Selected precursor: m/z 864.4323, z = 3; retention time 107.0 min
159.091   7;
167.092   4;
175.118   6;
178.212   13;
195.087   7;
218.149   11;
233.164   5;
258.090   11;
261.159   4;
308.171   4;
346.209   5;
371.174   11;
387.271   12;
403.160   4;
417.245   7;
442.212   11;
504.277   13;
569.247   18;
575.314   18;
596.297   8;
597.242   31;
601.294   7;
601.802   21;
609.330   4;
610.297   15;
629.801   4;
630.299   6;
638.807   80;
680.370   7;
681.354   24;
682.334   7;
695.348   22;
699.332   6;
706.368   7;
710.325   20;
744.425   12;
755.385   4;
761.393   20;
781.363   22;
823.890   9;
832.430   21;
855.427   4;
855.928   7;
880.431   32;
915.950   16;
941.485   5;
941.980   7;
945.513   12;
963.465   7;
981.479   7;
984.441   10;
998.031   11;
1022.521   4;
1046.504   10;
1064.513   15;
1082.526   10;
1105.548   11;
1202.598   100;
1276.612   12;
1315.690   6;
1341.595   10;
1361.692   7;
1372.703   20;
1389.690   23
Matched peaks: 218.149 = y2 | 346.209 = y3 | 417.245 = y4 | 504.277 = y5 | 575.314 = y6 | 761.393 = y7 | 832.430 = y8 | 945.513 = y9 | 1105.548 = y10 | 1202.598 = y11 | 601.802 = y11^2+ | 1315.690 = y12 | 1372.703 = y13 | 755.385 = y14^2+ | 941.485 = y18^2+ | 998.031 = y19^2+ | 403.160 = b3 | 597.242 = b5 | 710.325 = b6 | 781.363 = b7 | 880.431 = b8 | 981.479 = b9 | 1082.526 = b10 | 610.297 = b11^2+ | 1276.612 = b12 | 638.807 = b12^2+ | 1389.690 = b13 | 695.348 = b13^2+ | 823.890 = b15^2+ | 915.950 = b17^2+ | 963.465 = b9-H2O | 1064.513 = b10-H2O | 601.294 = b11-H2O^2+ | 629.801 = b12-H2O^2+ | 630.299 = b12-NH3^2+ | 569.247 = a5 | 682.334 = a6 | 1361.692 = a13 | 167.092 = internal-GH-CO | 195.087 = internal-GH | 258.090 = internal-PC[Carbamidomethyl] | 308.171 = internal-GHL | 371.174 = internal-LPC[Carbamidomethyl] | 442.212 = internal-PC[Carbamidomethyl]LA | 699.332 = internal-PC[Carbamidomethyl]LAWA | 159.091 = imm. W | 941.980 = y18^2+ isotope
Assignment: [Gln->pyro-Glu]-QYQGHLAVTTHGLPC[Carbamidomethyl]LAWASAQAK
Confidence: 0.99
Modifications: cyclisation to pyroglutamate on the N-terminus and carbamidomethylation on C15
Molecular formula: C116H175N33O33S
Error: -0.0 ppm
Matched intensity: 83%
Bonds covered: 19 of 23
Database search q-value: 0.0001

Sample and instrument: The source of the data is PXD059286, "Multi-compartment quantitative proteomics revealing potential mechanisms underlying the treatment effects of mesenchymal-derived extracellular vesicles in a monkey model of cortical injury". Species of origin: Macaca mulatta. Conditions of this sample: material: depleted plasma; health: cortical injury of primary motor cortex; time: 14 days after injury (before second infusion). Proteins were digested with trypsin. The peptide ions were fragmented by HCD; the mass spectrometer was Orbitrap Fusion Lumos.